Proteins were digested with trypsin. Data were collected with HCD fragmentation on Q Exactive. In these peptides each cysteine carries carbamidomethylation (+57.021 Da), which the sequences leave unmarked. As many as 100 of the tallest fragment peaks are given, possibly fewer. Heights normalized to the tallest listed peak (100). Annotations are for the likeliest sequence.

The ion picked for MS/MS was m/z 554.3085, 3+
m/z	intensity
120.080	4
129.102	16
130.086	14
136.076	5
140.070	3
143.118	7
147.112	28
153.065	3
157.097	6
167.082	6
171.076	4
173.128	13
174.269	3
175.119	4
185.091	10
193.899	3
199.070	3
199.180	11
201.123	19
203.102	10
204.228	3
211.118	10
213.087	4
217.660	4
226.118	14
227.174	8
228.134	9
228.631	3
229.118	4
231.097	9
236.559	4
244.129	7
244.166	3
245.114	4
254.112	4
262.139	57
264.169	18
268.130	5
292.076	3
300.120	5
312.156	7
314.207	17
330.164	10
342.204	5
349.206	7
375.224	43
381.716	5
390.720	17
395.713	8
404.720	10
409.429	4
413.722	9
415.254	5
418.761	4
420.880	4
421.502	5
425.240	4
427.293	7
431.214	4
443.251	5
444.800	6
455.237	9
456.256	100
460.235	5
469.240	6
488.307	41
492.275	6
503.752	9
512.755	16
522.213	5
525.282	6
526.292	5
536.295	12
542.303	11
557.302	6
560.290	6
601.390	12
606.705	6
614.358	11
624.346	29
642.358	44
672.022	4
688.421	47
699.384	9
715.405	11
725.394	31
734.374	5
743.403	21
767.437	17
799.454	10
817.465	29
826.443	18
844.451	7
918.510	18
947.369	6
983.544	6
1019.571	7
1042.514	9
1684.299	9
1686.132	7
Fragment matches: y1-H2O = 129.102, y1-NH3 = 130.086, y1 = 147.112, int(SL-CO) = 173.128, int(TT-H2O) = 185.091, int(LL-CO) = 199.180, int(SL) = 201.123, int(TT) = 203.102, b2-NH3 = 211.118, int(TE-H2O) = 213.087, int(LL) = 227.174, b4++ = 228.631, int(LD) = 229.118, int(TE) = 231.097, y2-H2O = 244.129, y2-NH3 = 245.114, y2 = 262.139, int(ESL-H2O) = 312.156, int(SLL) = 314.207, int(ESL) = 330.164, int(LID) = 342.204, y3 = 375.224, b8-H2O++ = 413.722, int(SLLI) = 427.293, int(TESL) = 431.214, int(ESLL) = 443.251, b4 = 456.256, y4 = 488.307, y5 = 601.390, a6 = 614.358, b6-H2O = 624.346, b6 = 642.358, y6 = 688.421, a7 = 715.405, b7-H2O = 725.394, b7 = 743.403, y7-H2O = 799.454, y7 = 817.465, b8-H2O = 826.443, b8 = 844.451, y8 = 918.510, b10-H2O = 1042.514
Best hit: ARLDVSTTESLLIDK
Match confidence: 0.99
Cleavages seen: 10 of 14
Measured neutral mass: 1659.904 Da